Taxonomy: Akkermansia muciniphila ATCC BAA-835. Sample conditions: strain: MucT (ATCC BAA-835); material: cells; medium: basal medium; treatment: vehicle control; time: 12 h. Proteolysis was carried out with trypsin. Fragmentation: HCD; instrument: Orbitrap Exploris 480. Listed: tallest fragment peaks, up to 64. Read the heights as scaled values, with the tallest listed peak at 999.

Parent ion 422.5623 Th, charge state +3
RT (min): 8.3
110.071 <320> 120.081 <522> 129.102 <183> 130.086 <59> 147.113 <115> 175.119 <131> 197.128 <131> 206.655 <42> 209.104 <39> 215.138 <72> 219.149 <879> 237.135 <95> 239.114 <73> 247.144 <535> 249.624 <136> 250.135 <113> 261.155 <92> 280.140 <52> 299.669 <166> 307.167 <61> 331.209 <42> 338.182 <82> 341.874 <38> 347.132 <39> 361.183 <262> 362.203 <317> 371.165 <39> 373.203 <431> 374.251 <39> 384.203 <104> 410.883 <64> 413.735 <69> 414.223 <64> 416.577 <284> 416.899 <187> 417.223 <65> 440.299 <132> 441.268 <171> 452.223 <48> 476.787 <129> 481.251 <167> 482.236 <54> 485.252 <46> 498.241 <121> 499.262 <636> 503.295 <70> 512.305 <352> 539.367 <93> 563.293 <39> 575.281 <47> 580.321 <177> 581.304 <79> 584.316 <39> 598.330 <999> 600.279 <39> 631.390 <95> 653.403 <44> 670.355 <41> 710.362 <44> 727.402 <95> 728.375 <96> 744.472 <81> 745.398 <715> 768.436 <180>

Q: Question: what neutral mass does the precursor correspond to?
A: Using (m/z − 1.00728) × 3, the mass is 1264.665 Da.

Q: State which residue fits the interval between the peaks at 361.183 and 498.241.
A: The distance between the peaks is 137.058, which fits the residue mass of histidine (H), 137.059.

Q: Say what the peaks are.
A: 175.119: y1; 361.183: y3; 498.241: y4; 249.624: y4²⁺; 440.299: b4; 539.367: b5; 653.403: b6; 768.436: b7; 120.081: b2-NH3²⁺; 110.071: H immonium

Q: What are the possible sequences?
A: VRALVNDHGER [very strong, 99%]
Looks chimeric with: VFVHTNK/2 at m/z 422.74, with 147.113: y1; 247.144: b2; 261.155: y2; 362.203: y3; 499.262: y4; 584.316: b5; 598.330: y5; 745.398: y6